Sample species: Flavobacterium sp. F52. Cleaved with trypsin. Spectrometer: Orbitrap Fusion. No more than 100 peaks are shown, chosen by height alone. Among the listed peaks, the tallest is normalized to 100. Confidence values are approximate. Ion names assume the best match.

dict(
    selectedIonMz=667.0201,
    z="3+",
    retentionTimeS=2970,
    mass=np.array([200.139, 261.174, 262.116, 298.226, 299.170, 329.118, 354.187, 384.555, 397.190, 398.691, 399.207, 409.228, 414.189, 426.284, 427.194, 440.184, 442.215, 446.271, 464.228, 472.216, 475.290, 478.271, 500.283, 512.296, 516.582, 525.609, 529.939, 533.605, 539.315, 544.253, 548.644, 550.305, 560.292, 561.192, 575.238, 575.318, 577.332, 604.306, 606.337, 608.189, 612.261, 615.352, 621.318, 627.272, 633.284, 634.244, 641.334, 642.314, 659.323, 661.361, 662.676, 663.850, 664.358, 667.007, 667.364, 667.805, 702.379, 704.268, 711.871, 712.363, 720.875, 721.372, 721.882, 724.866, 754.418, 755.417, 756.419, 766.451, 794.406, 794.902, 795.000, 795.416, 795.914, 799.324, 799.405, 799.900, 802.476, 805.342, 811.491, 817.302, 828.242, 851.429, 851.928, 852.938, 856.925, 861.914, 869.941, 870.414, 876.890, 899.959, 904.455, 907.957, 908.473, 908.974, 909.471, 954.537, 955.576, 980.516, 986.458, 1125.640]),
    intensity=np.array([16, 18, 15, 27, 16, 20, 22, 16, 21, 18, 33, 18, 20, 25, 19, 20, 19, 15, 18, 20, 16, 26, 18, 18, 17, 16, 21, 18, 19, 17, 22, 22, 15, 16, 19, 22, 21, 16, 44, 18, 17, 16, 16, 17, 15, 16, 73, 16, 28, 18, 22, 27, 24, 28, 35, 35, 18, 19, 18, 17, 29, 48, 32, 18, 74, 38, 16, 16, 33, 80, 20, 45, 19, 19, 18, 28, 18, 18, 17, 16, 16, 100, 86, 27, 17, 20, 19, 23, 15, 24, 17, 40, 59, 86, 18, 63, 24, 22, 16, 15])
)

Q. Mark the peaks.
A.
| m/z | ion |
|---|---|
| 399.21 | y3 |
| 512.30 | y4 |
| 641.33 | y5 |
| 754.42 | y6 |
| 954.54 | y8 |
| 606.34 | y11++ |
| 663.85 | y12++ |
| 720.88 | y13++ |
| 794.41 | y14++ |
| 851.43 | y15++ |
| 907.96 | y16++ |
| 711.87 | y13-H2O++ |
| 712.36 | y13-NH3++ |
| 904.46 | b17-NH3++ |
| 721.37 | y13++ M+1 |
| 755.42 | y6 M+1 |
| 756.42 | y6 M+2 |
| 851.93 | y15++ M+1 |

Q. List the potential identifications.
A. AILNFNDSGLSILEISHR
How sure: 0.99

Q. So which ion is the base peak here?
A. m/z 851.429, ion y15++, the last 15 residues (NFNDSGLSILEISHR), charge 2+.

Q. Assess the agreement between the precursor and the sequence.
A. theoretical_mz=667.0251; error=-7.5 ppm.

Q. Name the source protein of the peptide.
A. Phosphoserine aminotransferase (serC, A0A444VUA8, Flavobacterium anhuiense), residues 24 to 41.